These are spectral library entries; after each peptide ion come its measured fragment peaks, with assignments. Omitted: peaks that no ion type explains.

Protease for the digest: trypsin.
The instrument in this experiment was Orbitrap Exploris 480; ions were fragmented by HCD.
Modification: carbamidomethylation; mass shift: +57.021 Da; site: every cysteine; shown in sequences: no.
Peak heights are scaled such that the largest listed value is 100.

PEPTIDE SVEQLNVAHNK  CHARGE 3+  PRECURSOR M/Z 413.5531
  129.100; I=24 (y1-H2O)
  130.085; I=8 (y1-NH3)
  147.111; I=8 (y1)
  159.111; I=96 (a2)
  187.105; I=14 (b2)
  261.155; I=9 (y2)
  276.151; I=100 (y5-NH3^2+)
  285.153; I=6 (int NVA)
  398.212; I=18 (y3)
  469.243; I=15 (y4)
  470.254; I=8 (int VEQL)
  518.267; I=8 (y9-NH3^2+)
  568.314; I=10 (y5)
  682.354; I=18 (y6)
  795.430; I=7 (y7)
Chance of being right: 0.99

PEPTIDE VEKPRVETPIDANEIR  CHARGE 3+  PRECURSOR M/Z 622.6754
  175.119; I=16 (y1)
  201.124; I=47 (a2)
  229.119; I=23 (b2)
  288.203; I=33 (y2)
  464.249; I=24 (y8^2+)
  470.265; I=19 (b8^2+)
  518.792; I=20 (b9^2+)
  531.285; I=18 (y4)
  602.327; I=46 (y5)
  716.391; I=12 (b13-H2O^2+)
  717.354; I=100 (y6)
  755.405; I=77 (y13^2+)
  810.458; I=7 (y14-H2O^2+)
  810.940; I=8 (y14-NH3^2+)
  819.454; I=55 (y14^2+)
  830.446; I=26 (y7)
  838.476; I=10 (b7)
  875.473; I=8 (y15-NH3^2+)
  883.978; I=37 (y15^2+)
  911.529; I=8 (a8)
  921.516; I=19 (b8-H2O)
  927.491; I=29 (y8)
  939.527; I=29 (b8)
Chance of being right: 0.99

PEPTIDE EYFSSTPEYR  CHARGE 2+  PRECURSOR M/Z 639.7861
  120.079; I=100 (imm F)
  136.074; I=29 (imm Y)
  265.114; I=78 (a2)
  338.176; I=32 (y2)
  564.268; I=26 (y4)
  752.351; I=45 (y6)
  839.381; I=55 (y7)
  986.439; I=36 (y8)
Chance of being right: 0.99